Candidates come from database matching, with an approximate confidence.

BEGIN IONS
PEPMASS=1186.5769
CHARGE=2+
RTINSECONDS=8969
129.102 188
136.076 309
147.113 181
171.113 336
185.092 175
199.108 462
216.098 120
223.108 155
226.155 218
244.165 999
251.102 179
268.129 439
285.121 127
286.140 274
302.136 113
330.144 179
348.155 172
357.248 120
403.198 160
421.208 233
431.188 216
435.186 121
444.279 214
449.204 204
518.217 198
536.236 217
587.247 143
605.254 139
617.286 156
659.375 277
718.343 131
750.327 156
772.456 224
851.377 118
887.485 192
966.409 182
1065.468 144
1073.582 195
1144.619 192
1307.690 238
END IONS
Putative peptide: TPSYSSLDDVYASVDLSQSLPK
Estimated probability: 99%
Next best: none found
Calculated monoisotopic mass: 2371.1431 Da; From protein: Glutamate decarboxylase (gadB, B4EWN7); Location: 5-26; Order not fixed by the main ion series: T1-P2, S6-D8, S13-V14, S17-Q18
Assigned peaks:
147.113 y1
244.165 y2
357.248 y3
444.279 y4
659.375 y6
772.456 y7
887.485 y8
1073.582 y10
1144.619 y11
1307.690 y12
199.108 b2
286.140 b3
449.204 b4
536.236 b5
851.377 b8
966.409 b9
1065.468 b10
129.102 y1-H2O
226.155 y2-H2O
268.129 b3-H2O
431.188 b4-H2O
605.254 b6-H2O
718.343 b7-H2O
171.113 a2
421.208 a4
185.092 internal PS
216.098 internal SQ
223.108 internal SY-CO
251.102 internal SY
302.136 internal SVD
330.144 internal PSY-H2O
348.155 internal PSY
435.186 internal PSYS
136.076 Y immonium

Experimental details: The study's record names Candida albicans and Proteus mirabilis HI4320. Experimental condition: strain: HI4320; medium: KBM cell culture medium; treatment: none (unconditioned medium); time: 5 h. Cleavage enzyme: trypsin. Run on Q Exactive HF.